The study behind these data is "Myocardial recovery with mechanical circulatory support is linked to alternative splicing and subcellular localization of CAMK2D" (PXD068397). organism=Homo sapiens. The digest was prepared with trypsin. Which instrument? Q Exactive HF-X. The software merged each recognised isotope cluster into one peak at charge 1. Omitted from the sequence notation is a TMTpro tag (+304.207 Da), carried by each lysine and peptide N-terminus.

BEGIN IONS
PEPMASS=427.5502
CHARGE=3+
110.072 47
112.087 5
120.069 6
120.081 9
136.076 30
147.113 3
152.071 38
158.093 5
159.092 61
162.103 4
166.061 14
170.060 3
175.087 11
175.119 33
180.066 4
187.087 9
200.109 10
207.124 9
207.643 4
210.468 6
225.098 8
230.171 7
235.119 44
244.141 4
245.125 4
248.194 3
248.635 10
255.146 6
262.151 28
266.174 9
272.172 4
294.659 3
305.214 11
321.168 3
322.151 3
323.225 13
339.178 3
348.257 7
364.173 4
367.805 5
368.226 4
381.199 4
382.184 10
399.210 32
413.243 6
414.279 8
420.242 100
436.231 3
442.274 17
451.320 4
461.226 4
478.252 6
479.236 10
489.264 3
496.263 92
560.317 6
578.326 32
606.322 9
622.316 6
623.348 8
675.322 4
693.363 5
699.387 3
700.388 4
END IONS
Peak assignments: y_1+ = 175.119, y_2+ = 262.151, y_3+ = 399.210, y_3++ = 200.109, y_4+ = 496.263, y_4++ = 248.635, b_1+ = 420.242, b_2+ = 622.316, y_1-NH3+ = 158.093, y_2-H2O+ = 244.141, y_2-NH3+ = 245.125, y_3-H2O+ = 381.199, y_3-NH3+ = 382.184, y_4-H2O+ = 478.252, y_4-NH3+ = 479.236, internal PH-CO = 207.124, internal HS = 225.098, internal PH = 235.119, internal PHS = 322.151, imm H = 110.072, imm R-NH3 = 112.087, imm Y = 136.076, imm W = 159.092, whole tag = 305.214
Candidate: DW(ox)YPHSR
P(correct): 55%
Alternatives: none
Precursor neutral mass: 1279.629 Da